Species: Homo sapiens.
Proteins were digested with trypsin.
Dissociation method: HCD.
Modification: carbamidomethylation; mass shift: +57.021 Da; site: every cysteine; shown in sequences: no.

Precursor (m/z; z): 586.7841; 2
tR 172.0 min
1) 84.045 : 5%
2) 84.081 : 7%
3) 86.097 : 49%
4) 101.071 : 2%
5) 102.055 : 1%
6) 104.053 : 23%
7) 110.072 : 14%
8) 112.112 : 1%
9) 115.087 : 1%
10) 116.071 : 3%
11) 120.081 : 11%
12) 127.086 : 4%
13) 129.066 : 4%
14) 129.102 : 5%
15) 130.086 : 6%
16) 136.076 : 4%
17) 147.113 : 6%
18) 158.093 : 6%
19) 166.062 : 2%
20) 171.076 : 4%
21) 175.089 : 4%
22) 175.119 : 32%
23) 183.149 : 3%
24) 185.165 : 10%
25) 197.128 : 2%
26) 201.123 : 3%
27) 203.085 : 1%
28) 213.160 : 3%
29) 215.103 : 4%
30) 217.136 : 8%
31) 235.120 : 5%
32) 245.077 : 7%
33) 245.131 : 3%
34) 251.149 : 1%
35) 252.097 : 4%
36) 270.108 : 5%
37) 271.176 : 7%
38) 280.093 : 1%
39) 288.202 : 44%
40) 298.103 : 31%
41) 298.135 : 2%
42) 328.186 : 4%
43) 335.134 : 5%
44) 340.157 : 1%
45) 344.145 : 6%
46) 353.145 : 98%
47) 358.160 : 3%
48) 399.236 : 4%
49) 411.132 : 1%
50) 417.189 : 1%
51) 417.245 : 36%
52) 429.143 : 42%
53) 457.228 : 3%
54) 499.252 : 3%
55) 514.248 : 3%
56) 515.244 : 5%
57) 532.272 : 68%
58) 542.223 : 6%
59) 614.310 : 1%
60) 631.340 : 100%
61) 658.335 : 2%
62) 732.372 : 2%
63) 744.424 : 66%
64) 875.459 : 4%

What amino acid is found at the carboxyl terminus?
The residue is arginine (R).

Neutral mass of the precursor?
With 1.00728 as the proton mass, (m/z − 1.00728) × 2 = 1171.554 Da.

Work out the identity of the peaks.
mz,ion
175.12,y1
288.20,y2
417.25,y3
532.27,y4
631.34,y5
744.42,y6
875.46,y7
298.10,b3
429.14,b4
542.22,b5
158.09,y1-NH3
271.18,y2-NH3
399.24,y3-H2O
515.24,y4-NH3
614.31,y5-NH3
280.09,b3-H2O
411.13,b4-H2O
84.05,a1
270.11,a3
175.09,internal AM-CO
185.17,internal LV-CO
203.09,internal AM
213.16,internal LV
215.10,internal VD
217.14,internal ML-CO
245.08,internal DE
245.13,internal ML
328.19,internal LVD
344.15,internal VDE
358.16,internal DEL
457.23,internal LVDE
86.10,immonium L/I
101.07,immonium Q
102.06,immonium E
104.05,immonium M

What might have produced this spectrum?
(pyro)-QDAMLVDELR - secure

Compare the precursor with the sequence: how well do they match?
The error is -0.6 ppm, given a calculated m/z of 586.7844.

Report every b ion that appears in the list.
b3, b4 and b5.

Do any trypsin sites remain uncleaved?
Count: 0.

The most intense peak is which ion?
m/z 631.340 is identified as y5, representing the last 5 residues (VDELR), charge 1+.